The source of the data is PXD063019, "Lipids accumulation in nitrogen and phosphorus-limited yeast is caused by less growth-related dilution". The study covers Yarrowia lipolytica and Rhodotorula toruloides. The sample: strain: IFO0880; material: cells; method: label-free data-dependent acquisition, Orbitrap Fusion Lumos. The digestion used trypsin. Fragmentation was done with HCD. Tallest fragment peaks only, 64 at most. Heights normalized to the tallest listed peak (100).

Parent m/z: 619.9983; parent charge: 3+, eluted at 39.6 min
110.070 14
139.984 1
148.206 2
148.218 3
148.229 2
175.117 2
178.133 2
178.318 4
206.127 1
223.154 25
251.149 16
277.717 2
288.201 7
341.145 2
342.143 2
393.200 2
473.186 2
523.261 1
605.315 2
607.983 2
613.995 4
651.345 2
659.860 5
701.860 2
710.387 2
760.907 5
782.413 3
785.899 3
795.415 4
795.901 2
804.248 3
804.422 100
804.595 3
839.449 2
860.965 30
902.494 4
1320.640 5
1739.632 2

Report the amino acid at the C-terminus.
Arginine, i.e. R.

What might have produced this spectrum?
HISTTPYRPISTSELR (confident, 99%)

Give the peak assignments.
immonium H at 110.07, y1 at 175.12, a2 at 223.15, b2 at 251.15, y2 at 288.20, y5 at 605.32, prec-18^3+ at 614.00, y11-17^2+ at 651.35, y11^2+ at 659.86, y12-17^2+ at 701.86, y12^2+ at 710.39, y13^2+ at 760.91, b14^2+ at 785.90, y14-18^2+ at 795.42, y14-17^2+ at 795.90, y14^2+ at 804.42, y15^2+ at 860.97, y8 at 902.49

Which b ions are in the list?
b2 and b14.

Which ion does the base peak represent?
At m/z 804.422: y14^2+, corresponding to the last 14 residues (STTPYRPISTSELR), charge 2+.